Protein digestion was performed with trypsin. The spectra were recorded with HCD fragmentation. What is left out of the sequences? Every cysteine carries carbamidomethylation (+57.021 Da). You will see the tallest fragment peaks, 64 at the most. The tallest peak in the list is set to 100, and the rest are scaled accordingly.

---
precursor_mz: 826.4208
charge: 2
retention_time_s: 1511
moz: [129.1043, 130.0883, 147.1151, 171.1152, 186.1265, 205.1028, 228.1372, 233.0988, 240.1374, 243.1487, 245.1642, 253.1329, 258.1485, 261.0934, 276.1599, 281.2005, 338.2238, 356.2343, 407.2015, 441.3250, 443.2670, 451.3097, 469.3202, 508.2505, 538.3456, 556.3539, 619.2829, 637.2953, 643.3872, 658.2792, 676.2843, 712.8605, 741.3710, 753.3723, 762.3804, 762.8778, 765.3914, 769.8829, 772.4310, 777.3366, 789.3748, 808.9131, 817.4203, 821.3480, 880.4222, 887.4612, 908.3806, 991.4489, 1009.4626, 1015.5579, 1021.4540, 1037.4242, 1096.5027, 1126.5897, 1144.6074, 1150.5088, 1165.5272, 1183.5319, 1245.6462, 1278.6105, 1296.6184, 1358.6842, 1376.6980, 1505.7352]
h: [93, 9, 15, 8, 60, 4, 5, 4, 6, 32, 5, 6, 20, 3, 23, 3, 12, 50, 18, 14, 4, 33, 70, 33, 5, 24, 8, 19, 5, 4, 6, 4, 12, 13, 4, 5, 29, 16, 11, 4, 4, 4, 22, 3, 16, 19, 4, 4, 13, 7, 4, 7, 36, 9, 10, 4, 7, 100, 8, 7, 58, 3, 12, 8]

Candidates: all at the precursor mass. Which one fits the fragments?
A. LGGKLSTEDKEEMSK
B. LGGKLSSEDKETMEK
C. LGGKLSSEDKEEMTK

B.

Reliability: 99%
Ions assigned: 147.1151 y1+, 276.1599 y2+, 407.2015 y3+, 508.2505 y4+, 637.2953 y5+, 765.3914 y6+, 880.4222 y7+, 1009.4626 y8+, 1096.5027 y9+, 1183.5319 y10+, 1296.6184 y11+, 712.8605 y12++, 741.3710 y13++, 769.8829 y14++, 171.1152 b2+, 228.1372 b3+, 356.2343 b4+, 469.3202 b5+, 556.3539 b6+, 643.3872 b7+, 772.4310 b8+, 887.4612 b9+, 1015.5579 b10+, 1144.6074 b11+, 1245.6462 b12+, 1376.6980 b13+, 1505.7352 b14+, 753.3723 b14++, 129.1043 y1-H2O+, 130.0883 y1-NH3+, 258.1485 y2-H2O+, 619.2829 y5-H2O+, 991.4489 y8-H2O+, 1165.5272 y10-H2O+, 1278.6105 y11-H2O+, 338.2238 b4-H2O+, 451.3097 b5-H2O+, 538.3456 b6-H2O+, 1126.5897 b11-H2O+, 1358.6842 b13-H2O+, 441.3250 a5+, 817.4203 parent-H2O++, 186.1265 internal GK, 205.1028 internal TM-CO, 233.0988 internal TM, 243.1487 internal GGK, 261.0934 internal ME